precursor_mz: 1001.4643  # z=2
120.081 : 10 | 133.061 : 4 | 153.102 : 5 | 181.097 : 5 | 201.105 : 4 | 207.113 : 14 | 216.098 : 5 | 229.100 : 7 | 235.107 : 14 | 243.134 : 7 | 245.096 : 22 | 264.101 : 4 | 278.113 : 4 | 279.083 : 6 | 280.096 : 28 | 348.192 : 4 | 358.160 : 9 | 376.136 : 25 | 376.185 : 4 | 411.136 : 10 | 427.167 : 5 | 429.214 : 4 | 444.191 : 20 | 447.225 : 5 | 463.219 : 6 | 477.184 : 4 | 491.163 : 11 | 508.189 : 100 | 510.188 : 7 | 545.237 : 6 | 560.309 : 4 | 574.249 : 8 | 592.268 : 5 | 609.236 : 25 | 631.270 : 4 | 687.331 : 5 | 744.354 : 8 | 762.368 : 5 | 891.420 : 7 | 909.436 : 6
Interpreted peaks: Imm-F at 120.08, y1 at 133.06, int PM-CO at 201.11, a2 at 207.11, y2-CH4SO at 216.10, int PM at 229.10, b2 at 235.11, int EL at 243.13, int MM[Oxidation] at 279.08, y2 at 280.10, b3 at 348.19, int LDE at 358.16, int PMM[Oxidation] at 376.14, int FLD at 376.19, y3 at 411.14, y4-CH4SO at 444.19, int ELGF at 447.23, b4 at 463.22, int TPMM[Oxidation] at 477.18, y4-NH3 at 491.16, y4 at 508.19, y5-CH4SO at 545.24, b5-H2O at 574.25, y5 at 609.24, b6-H2O at 687.33, b7-H2O at 744.35, b7 at 762.37, b8-H2O at 891.42, b8 at 909.44
Peptide call: SFLDELGFLEIETPMM[Oxidation]N
Reliability: 0.80
Could also be: SFLDELGFLEIETPM[Oxidation]MN (confidence 0.15)
The doubt is over which residue is modified.
Protein match: Lysine--tRNA ligase (KARS1, Q15046)

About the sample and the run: Material from Homo sapiens was analysed. Fragment ions were generated by HCD.